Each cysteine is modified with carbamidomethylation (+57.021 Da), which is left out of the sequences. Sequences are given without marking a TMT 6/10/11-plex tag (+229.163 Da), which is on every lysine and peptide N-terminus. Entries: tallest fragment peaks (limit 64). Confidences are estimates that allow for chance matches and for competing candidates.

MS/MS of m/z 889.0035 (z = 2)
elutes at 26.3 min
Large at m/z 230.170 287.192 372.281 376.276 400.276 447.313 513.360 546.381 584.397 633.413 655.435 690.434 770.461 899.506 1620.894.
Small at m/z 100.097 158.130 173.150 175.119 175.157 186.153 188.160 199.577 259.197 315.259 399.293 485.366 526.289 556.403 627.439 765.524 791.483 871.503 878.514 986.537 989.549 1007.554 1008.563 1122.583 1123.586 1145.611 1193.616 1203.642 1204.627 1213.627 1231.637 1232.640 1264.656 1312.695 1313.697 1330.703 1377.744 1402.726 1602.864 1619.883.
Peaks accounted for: 230.170 cleaved tag; 259.197 a1; 287.192 b1; 372.281 a2; 376.276 y1; 400.276 b2; 447.313 y2; 485.366 a3; 513.360 b3; 546.381 y3; 556.403 a4; 584.397 b4; 627.439 a5; 633.413 y4; 655.435 b5; 690.434 y5; 770.461 b6; 791.483 y6; 871.503 a7; 878.514 y7; 899.506 b7; 986.537 b8; 989.549 y8-H2O; 1007.554 y8; 1008.563 y8 iso1; 1122.583 y9; 1123.586 y9 iso1; 1193.616 y10; 1203.642 a11; 1213.627 b11-H2O; 1231.637 b11; 1232.640 b11 iso1; 1264.656 y11; 1312.695 b12-H2O; 1313.697 b12-H2O iso1; 1330.703 b12; 1377.744 y12
Likeliest peptide: GILAADESTGSVAK 99%
Calculated mass: 1776.0035 Da
Observed mass: 1775.992 Da

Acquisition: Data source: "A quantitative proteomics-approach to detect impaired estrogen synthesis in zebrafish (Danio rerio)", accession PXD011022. Sample from Danio rerio. Zebrafish were exposed for 21 days to the aromatase inhibitor fadrozole at 0, 0.1, 1 and 10 µg/L in a fish short-term reproduction assay to link aromatase inhibition with reproductive effects. Liver and gonad proteomes of each sex were quantified by TMT-6plex, with the dose groups and replicates pooled into one multiplexed run per tissue. Sample details: material: testis; time: 21 days exposure. The digestion used trypsin. The measurements were made on Q Exactive.